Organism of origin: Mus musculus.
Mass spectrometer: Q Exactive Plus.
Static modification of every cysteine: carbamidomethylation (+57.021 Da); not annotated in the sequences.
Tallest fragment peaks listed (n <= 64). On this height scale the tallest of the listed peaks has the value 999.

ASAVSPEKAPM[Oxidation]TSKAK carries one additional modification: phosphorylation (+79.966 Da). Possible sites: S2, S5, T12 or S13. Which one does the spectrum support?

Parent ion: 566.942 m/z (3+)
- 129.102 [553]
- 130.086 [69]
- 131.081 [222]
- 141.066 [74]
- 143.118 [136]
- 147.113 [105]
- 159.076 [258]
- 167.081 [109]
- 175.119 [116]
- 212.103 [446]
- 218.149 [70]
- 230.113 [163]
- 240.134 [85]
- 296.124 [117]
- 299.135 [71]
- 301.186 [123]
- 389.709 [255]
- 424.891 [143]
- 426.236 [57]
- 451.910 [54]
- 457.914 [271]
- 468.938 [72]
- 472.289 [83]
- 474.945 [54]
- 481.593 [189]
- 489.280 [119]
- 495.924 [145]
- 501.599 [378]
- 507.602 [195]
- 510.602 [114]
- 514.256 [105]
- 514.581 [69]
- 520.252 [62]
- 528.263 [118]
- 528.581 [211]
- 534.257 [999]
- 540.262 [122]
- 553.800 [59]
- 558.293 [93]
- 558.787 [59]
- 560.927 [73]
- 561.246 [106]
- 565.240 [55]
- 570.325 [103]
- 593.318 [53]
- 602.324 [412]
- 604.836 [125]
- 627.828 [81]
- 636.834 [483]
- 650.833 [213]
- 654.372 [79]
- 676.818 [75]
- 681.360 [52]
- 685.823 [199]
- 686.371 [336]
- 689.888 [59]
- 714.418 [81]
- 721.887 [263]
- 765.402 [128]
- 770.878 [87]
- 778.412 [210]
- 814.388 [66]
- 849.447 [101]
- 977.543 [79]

When tested against b(2)+ at 159.076, b(3)+ at 230.113 and y(12)++ at 685.823, the placement at S5 holds and the placement at S2 does not. There is a fit between y(7)++ at 389.709, y(11)++ at 602.324 and y(7)+ at 778.412 and S5, and none between y(7)++ at 389.709, y(11)++ at 602.324 and y(7)+ at 778.412 and T12. y(7)++ at 389.709, y(11)++ at 602.324 and y(7)+ at 778.412 can be explained by S5 but not by S13. It is on S5, making the peptide ASAVS[Phospho]PEKAPM[Oxidation]TSKAK.

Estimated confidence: 0.99
Fragment annotation: 147.113 y(1)+ | 218.149 y(2)+ | 681.360 y(6)+ | 778.412 y(7)+ | 389.709 y(7)++ | 849.447 y(8)+ | 977.543 y(9)+ | 489.280 y(9)++ | 553.800 y(10)++ | 602.324 y(11)++ | 685.823 y(12)++ | 770.878 y(14)++ | 514.256 y(14)+++ | 814.388 y(15)++ | 159.076 b(2)+ | 230.113 b(3)+ | 129.102 y(1)-H2O+ | 130.086 y(1)-NH3+ | 714.418 y(7)-CH4SO+ | 570.325 y(11)-CH4SO++ | 593.318 y(11)-H2O++ | 636.834 y(12)-H3PO4++ | 676.818 y(12)-H2O++ | 686.371 y(13)-H3PO4++ | 721.887 y(14)-H3PO4++ | 765.402 y(15)-H3PO4++ | 141.066 b(2)-H2O+ | 212.103 b(3)-H2O+ | 534.257 b(11)-H3PO4++ | 131.081 a(2)+ | 426.236 int. PEKA | 514.581 y(14)+++ isotope